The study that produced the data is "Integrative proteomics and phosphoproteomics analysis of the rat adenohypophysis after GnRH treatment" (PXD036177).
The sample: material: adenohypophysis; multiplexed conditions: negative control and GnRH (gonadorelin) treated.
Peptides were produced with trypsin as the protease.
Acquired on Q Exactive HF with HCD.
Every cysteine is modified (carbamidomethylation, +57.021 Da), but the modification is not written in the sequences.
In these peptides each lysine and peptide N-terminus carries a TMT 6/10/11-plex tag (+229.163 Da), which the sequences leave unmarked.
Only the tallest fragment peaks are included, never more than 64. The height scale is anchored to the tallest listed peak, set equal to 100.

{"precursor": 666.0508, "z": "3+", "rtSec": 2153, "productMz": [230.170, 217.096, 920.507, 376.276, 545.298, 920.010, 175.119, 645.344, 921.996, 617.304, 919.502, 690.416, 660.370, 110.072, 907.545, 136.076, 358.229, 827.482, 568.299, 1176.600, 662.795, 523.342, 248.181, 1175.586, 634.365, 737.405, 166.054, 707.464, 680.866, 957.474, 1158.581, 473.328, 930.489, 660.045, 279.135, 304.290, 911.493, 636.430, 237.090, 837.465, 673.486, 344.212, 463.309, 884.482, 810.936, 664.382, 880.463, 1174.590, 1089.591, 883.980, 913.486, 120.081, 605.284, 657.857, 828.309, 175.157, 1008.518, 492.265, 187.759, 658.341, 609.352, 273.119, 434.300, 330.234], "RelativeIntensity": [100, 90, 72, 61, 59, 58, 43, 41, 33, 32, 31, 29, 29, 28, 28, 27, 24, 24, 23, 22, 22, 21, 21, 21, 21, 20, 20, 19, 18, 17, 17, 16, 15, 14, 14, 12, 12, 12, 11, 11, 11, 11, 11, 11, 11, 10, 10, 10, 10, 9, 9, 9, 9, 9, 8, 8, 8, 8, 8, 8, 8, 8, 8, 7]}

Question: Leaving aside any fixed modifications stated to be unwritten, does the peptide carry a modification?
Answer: No, none to report.

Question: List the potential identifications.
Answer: NGTDKDAEALFK
Certainty: 99%

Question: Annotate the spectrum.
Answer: {"120.081": "F immonium", "230.170": "whole tag", "344.212": "b1", "376.276": "y1", "523.342": "y2", "545.298": "b6(2+)", "617.304": "b4", "636.430": "y3", "645.344": "b8(2+)", "660.045": "precursor-18(3+)", "660.370": "precursor-17(3+)", "680.866": "b9(2+)", "690.416": "y8(2+)", "707.464": "y4", "737.405": "b10(2+)", "810.936": "b11(2+)", "907.545": "y6", "1089.591": "b6"}